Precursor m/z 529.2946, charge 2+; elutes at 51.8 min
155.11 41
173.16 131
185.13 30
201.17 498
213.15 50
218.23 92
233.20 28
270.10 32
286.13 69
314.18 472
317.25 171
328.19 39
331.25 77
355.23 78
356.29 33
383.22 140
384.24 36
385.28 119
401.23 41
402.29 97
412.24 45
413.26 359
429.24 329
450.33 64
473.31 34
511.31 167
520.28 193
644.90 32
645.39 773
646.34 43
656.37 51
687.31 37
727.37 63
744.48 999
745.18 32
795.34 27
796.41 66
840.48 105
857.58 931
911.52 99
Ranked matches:
  LSLSSPAPSAK (0.99)
Chemical formula: C46H80N12O16 | Theoretical neutral mass: 1056.5815 Da | Precursor mass error: -6.5 ppm | Bonds covered: 7 of 10 | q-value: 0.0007 | Neutral mass: 1056.575 Da | Residues whose order the peaks leave open: L1-S2, S5-P6, P8-S9
Ion assignments: y2+ +AK (218.23); y4+ +PS (402.29); y5+ +A (473.31); y8+ +SSP (744.48); y9+ +L (857.58); y9++ (429.24); b2+ +LS (201.17); b3+ +L (314.18); b4+ +S (401.23); b7+ +SPA (656.37); b9+ +PS (840.48); b10+ +A (911.52); y4-NH3+ (385.28); y8-NH3+ (727.37); b4-H2O+ (383.22); a2+ (173.16); prec-H2O++ (520.28)

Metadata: The sample derives from Prymnesium parvum. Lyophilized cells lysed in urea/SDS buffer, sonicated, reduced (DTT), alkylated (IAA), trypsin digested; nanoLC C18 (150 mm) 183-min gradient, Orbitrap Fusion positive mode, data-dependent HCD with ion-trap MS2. Conditions of this sample: strain: 12B1; material: lyophilized cell pellet; extract: tryptic peptides (urea/SDS lysate). The sample was digested using trypsin. Fragmentation: CID; instrument: Orbitrap Fusion. Fragment m/z values are accurate only to about 0.5.